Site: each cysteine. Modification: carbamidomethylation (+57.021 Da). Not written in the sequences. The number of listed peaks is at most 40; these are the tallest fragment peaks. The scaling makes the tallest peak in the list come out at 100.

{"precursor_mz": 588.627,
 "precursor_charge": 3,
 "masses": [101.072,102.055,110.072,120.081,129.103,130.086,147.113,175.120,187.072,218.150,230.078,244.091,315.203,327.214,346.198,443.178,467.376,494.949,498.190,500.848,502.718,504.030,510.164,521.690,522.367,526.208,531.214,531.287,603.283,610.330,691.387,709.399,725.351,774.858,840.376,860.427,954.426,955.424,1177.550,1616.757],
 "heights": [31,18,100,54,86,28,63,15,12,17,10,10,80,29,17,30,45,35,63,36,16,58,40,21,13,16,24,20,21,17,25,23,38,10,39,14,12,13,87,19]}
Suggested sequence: LGRPPSTTNDDASHPAK (prob. 0.99)
Mods: none
Elemental formula: C73H118N24O27
Monoisotopic mass: 1762.8598 Da
Explained intensity: 45%
Cleavages seen: 9 of 16
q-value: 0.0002
Neutral mass: 1762.859 Da
Explained peaks: 110.072 is imm H; 129.103 is y1-18; 130.086 is y1-17; 147.113 is y1; 218.150 is y2; 315.203 is y3; 327.214 is b3; 346.198 is b7-18^2+; 610.330 is y6; 691.387 is b7-18; 709.399 is b7; 725.351 is y7; 840.376 is y8; 954.426 is y9; 955.424 is y9 M+1

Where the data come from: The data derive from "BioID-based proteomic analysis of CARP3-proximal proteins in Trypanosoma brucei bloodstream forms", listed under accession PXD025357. The sample material stems from Trypanosoma brucei. Recorded for this sample: material: cells; time: bloodstream form. The proteins underwent trypsin digestion. MS/MS acquired on Q Exactive. Fragment m/z values are singly charged equivalents where a charge could be assigned, and as recorded otherwise.